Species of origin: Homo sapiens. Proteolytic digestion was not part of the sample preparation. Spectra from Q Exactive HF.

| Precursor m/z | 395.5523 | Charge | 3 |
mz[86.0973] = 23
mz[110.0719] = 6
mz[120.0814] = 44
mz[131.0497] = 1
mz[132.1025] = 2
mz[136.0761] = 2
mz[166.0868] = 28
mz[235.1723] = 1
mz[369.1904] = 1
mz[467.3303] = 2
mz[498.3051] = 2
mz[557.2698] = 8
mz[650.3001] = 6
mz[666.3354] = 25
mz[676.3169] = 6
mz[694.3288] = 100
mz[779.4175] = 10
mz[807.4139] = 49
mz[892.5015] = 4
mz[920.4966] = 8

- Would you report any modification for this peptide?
  None.

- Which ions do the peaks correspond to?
  y1 +F	166.09
b3 +RPD	369.19
b5 +ST	557.27
b6 +H	694.33
b7 +L	807.41
b8 +L	920.50
b6-H2O	676.32
a6	666.34
a7	779.42
a8	892.50
imm. L/I	86.10
imm. H	110.07
imm. F	120.08

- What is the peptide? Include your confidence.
  - RPDSTHLLVF (confidence 0.99)